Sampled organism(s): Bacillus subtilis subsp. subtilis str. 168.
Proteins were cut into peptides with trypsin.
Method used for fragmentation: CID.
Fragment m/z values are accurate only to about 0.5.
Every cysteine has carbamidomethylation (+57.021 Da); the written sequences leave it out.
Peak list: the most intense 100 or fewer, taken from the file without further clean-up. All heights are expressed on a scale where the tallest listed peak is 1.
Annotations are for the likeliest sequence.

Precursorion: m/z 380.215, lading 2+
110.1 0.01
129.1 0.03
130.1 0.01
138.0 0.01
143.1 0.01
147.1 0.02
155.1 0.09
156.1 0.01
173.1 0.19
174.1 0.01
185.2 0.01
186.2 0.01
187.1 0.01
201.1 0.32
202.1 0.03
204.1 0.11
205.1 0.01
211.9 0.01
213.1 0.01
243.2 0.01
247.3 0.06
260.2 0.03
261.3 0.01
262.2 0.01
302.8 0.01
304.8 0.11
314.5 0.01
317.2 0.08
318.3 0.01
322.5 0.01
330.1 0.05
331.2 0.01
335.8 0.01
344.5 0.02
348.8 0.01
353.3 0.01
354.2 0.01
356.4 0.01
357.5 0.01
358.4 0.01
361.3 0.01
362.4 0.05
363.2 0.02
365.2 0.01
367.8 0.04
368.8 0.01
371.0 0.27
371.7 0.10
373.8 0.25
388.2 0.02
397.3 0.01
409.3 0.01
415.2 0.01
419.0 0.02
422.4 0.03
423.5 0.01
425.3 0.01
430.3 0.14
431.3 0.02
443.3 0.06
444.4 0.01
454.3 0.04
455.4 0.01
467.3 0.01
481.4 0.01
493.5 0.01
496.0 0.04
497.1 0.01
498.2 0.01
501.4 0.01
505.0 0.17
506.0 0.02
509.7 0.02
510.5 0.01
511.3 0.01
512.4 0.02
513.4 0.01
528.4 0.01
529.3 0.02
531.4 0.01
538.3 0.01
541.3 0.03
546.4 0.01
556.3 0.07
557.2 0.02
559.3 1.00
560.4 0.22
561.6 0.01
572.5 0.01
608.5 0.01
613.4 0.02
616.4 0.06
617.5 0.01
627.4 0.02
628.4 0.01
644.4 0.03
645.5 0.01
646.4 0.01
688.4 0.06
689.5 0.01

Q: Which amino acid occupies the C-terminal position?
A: K = lysine.

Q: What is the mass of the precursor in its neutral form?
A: Mass (neutral) 758.415 Da, computed as (m/z − 1.00728) × 2.

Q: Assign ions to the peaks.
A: 204.1 y2 | 317.2 y3 | 430.3 y4 | 559.3 y5 | 688.4 y6 | 201.1 b2 | 330.1 b3 | 443.3 b4 | 556.3 b5 | 129.1 y1-18 | 541.3 y5-18 | 173.1 a2 | 371.0 p-18^2 | 431.3 y4+i | 444.4 b4+i | 557.2 b5+i | 560.4 y5+i | 689.5 y6+i

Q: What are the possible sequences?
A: AEELLGK
Conf.: 95%

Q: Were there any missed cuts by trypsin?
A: No, none.